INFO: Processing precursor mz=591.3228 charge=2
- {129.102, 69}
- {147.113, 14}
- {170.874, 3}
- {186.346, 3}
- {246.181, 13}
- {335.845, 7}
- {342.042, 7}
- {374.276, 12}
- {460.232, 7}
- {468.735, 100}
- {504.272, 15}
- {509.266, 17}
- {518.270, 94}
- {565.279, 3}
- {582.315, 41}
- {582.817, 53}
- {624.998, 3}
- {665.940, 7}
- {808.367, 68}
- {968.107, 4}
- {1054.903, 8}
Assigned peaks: b(9)++ = 468.735, b(10)++ = 518.270, y(1)-H2O = 129.102, b(8) = 808.367, prec-H2O++ 13C = 582.817, prec-H2O++ = 582.315, b(10)-H2O++ = 509.266, y(1) = 147.113, y(2) = 246.181, y(3) = 374.276, b(5) = 565.279
Candidates, best first: {"ARAHEAGDKVK": "high, 90%"}
Modifications: none; Molecular formula: C49H84N18O16; Calculated monoisotopic mass: 1180.6313 Da; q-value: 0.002; Protein match: Spermidine/putrescine ABC transporter-periplasmic subunit (spuD, Q88CJ9); Position in protein: 248-258

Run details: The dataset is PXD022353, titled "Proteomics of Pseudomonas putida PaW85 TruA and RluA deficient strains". Taxonomy: Pseudomonas putida KT2440. Sample details: strain: PaW85 (KT2440 isogenic); material: whole cells; genotype: wild type; medium: M9 glucose + casamino acids; time: mid-log phase. Peptides were produced with trypsin as the protease. The data come from LTQ Orbitrap XL.